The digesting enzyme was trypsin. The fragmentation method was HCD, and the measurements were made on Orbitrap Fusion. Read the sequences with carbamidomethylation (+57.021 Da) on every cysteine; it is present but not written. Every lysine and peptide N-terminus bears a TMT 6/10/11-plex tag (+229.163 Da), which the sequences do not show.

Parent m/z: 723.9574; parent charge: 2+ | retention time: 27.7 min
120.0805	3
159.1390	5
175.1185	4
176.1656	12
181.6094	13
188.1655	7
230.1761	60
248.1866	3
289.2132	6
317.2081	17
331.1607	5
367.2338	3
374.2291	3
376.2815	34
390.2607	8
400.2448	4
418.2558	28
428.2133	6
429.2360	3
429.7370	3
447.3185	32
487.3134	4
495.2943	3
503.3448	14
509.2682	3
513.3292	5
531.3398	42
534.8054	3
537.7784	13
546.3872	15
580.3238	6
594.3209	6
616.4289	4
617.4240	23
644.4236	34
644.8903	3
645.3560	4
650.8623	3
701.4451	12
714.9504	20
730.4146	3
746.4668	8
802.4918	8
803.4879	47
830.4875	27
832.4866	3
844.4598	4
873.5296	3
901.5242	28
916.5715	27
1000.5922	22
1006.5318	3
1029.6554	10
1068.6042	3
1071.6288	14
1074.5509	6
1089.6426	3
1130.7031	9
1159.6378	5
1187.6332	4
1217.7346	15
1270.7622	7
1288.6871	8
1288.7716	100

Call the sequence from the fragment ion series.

The uncharged mass of the precursor at m/z 723.9574 (2+) is 1445.900 Da.

For the y series, read from the C-terminus and start from water plus a proton (19.018):
y1 376.2815: +357.2637 = K(+229.16)
y2 447.3185: +71.0370 = A
y3 546.3872: +99.0687 = V
y4 617.4240: +71.0368 = A
y5 746.4668: +129.0428 = E
y6 803.4879: +57.0211 = G
y7 916.5715: +113.0836 = L/I
y8 1029.6554: +113.0839 = L/I
y9 1130.7031: +101.0477 = T
From the final y ion to the whole peptide (MH+): 316.20 = S with the terminal +229.16

Stepping through the b ions from the N-terminus, beginning from a proton (1.007):
b1 317.2081: +316.2008 = S with the terminal +229.16
b2 418.2558: +101.0477 = T
b3 531.3398: +113.0840 = L/I
b4 644.4236: +113.0838 = L/I
b5 701.4451: +57.0215 = G
b6 830.4875: +129.0424 = E
b7 901.5242: +71.0367 = A
b8 1000.5922: +99.0680 = V
b9 1071.6288: +71.0366 = A
From the last b ion up to MH+ less water: 357.27 = K(+229.16)

The match is STLLGEAVAK (calculated mass 1445.886 Da). The masses do not tell L from I, so that choice is not read from the ladders.

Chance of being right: 99%
Fragment matches:
289.2132,a1
317.2081,b1
376.2815,y1
390.2607,a2
400.2448,b2-H2O
418.2558,b2
447.3185,y2
503.3448,a3
513.3292,b3-H2O
531.3398,b3
546.3872,y3
616.4289,a4
617.4240,y4
644.4236,b4
701.4451,b5
714.9504,precursor-H2O++
746.4668,y5
802.4918,a6
803.4879,y6
830.4875,b6
873.5296,a7
901.5242,b7
916.5715,y7
1000.5922,b8
1029.6554,y8
1071.6288,b9
1130.7031,y9